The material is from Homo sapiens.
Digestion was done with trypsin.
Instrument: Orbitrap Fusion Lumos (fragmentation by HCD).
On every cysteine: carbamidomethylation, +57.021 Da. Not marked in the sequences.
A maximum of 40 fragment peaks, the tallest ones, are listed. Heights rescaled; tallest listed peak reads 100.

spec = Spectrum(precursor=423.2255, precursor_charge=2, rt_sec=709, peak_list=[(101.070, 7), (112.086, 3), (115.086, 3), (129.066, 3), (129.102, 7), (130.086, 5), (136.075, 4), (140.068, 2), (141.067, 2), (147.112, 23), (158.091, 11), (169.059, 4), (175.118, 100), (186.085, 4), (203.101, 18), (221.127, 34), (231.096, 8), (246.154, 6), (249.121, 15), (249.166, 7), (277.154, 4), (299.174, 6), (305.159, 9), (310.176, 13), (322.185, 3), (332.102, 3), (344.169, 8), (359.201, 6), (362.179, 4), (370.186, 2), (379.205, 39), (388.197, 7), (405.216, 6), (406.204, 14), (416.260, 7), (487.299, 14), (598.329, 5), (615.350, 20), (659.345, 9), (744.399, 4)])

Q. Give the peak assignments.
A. y1 at 175.118, y6 at 615.350, a2 at 203.101, y5 at 487.299, y1-17 at 158.091, b2 at 231.096, y4 at 416.260, immonium Q at 101.070, y2 at 246.154, y6-17 at 598.329, y7 at 744.399, immonium R-17 at 112.086

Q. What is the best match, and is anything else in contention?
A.
* TEQAAVAR (confidence 99%)